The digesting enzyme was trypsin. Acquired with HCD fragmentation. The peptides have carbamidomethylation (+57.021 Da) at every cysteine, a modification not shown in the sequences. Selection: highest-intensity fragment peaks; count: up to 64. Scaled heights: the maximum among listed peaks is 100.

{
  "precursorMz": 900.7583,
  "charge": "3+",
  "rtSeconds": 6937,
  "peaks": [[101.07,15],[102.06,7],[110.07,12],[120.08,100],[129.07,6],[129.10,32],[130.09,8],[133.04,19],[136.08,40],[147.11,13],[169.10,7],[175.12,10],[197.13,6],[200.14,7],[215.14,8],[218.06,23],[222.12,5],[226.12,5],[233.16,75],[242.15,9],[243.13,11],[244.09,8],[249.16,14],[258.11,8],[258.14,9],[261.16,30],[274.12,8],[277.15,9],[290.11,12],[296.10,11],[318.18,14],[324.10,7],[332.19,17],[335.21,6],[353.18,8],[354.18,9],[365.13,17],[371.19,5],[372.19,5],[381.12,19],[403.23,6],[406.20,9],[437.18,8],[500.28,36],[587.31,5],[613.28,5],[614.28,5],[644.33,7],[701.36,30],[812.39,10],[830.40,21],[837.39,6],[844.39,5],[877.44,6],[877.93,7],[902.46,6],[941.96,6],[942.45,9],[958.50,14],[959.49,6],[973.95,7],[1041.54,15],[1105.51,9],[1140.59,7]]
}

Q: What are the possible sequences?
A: LFGCYIELQENEVM[Oxidation]KEGGSPAGQK
How sure: near certain
Also possible: n/a

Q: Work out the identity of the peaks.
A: F immonium = 120.08, a(2) = 233.16, Y immonium = 136.08, y(5) = 500.28, y(1)-18 = 129.10, b(2) = 261.16, y(8) = 701.36, internal GC = 218.06, y(9) = 830.40, internal GCY = 381.12, C(cam) immonium = 133.04, internal FGC = 365.13, y(3) = 332.19, y(11)-64 = 1041.54, Q immonium = 101.07, y(10) = 958.50, internal YI-28 = 249.16, b(3) = 318.18, y(1) = 147.11, internal CY-28 = 296.10, y(9)-18 = 812.39, internal PAGQ = 354.18, internal LQ = 242.15, internal YI = 277.15, y(18)-64^2+ 13C = 942.45, internal YIE = 406.20, y(2)-17 = 258.14, internal CYI = 437.18, internal ELQ-18 = 353.18, internal QE = 258.11, internal EN = 244.09, y(1)-17 = 130.09, E immonium = 102.06, internal PA = 169.10, internal CY = 324.10, y(18)^2+ = 973.95, y(7) = 644.33, y(18)-64^2+ = 941.96, y(4) = 403.23, internal AG = 129.07, internal PAG = 226.12, y(6) = 587.31, internal KEGG = 372.19, y(16)-17^2+ = 844.39, internal ELQ = 371.19

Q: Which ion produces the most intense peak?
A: At m/z 120.08 the ion is F immonium, which denotes the immonium ion of phenylalanine.

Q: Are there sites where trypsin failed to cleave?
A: Uncut after K15; total 1.